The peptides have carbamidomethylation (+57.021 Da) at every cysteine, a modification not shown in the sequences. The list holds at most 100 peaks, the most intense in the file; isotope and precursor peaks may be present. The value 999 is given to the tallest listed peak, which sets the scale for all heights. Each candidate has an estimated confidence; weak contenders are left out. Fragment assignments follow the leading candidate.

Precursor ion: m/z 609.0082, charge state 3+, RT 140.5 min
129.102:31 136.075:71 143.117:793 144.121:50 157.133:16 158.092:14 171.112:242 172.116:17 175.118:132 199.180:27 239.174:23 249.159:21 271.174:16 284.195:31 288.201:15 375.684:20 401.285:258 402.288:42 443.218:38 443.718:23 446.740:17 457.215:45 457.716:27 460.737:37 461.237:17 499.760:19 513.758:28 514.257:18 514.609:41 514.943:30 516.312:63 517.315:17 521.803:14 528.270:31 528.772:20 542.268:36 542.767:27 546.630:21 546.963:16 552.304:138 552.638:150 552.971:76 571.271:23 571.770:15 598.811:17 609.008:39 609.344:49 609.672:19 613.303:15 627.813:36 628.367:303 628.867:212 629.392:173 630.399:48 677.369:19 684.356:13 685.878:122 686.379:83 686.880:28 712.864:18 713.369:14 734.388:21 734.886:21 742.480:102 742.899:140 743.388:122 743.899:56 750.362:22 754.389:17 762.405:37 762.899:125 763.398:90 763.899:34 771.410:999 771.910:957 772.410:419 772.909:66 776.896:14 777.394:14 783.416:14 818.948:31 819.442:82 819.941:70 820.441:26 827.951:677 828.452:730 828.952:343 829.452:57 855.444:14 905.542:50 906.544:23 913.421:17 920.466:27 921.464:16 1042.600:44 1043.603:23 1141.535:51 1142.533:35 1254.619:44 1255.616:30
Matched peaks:
175.118 → y1
288.201 → y2
401.285 → y3
516.312 → y4
629.392 → y5
742.480 → y6
905.542 → y7
1042.600 → y8
521.803 → y8 2+
628.367 → y10 2+
685.878 → y11 2+
742.899 → y12 2+
771.410 → y13 2+
514.609 → y13 3+
827.951 → y14 2+
552.304 → y14 3+
171.112 → b2
284.195 → b3
920.466 → b9
460.737 → b9 2+
542.268 → b10 2+
598.811 → b11 2+
712.864 → b13 2+
158.092 → y1-NH3
271.174 → y2-NH3
677.369 → y11-NH3 2+
734.388 → y12-NH3 2+
762.405 → y13-H2O 2+
762.899 → y13-NH3 2+
818.948 → y14-H2O 2+
819.442 → y14-NH3 2+
143.117 → a2
609.008 → prec 3+
136.075 → immonium Y
144.121 → a2 isotope
172.116 → b2 isotope
402.288 → y3 isotope
461.237 → b9 2+ isotope
514.943 → y13 3+ isotope
517.315 → y4 isotope
542.767 → b10 2+ isotope
552.638 → y14 3+ isotope
552.971 → y14 3+ 2nd isotope
609.344 → prec 3+ isotope
628.867 → y10 2+ isotope
630.399 → y5 isotope
686.379 → y11 2+ isotope
686.880 → y11 2+ 2nd isotope
713.369 → b13 2+ isotope
734.886 → y12-NH3 2+ isotope
763.398 → y13-NH3 2+ isotope
763.899 → y13-NH3 2+ 2nd isotope
771.910 → y13 2+ isotope
772.410 → y13 2+ 2nd isotope
772.909 → y13 2+ 3rd isotope
819.941 → y14-NH3 2+ isotope
820.441 → y14-NH3 2+ 2nd isotope
828.452 → y14 2+ isotope
828.952 → y14 2+ 2nd isotope
829.452 → y14 2+ 3rd isotope
906.544 → y7 isotope
921.464 → b9 isotope
1043.603 → y8 isotope
Sequence: GIIGNDGRHYILDLLR, 99%
PTMs: none | Error: +1.2 ppm | Intensity explained: 90% | Cleavages seen: 13 of 15 | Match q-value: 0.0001 | Stretches of unproven order: G1-I2, G7-R8

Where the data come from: Species listed for the study: Homo sapiens and Mus musculus. Proteins were subjected to digestion with trypsin. Spectra from Q Exactive.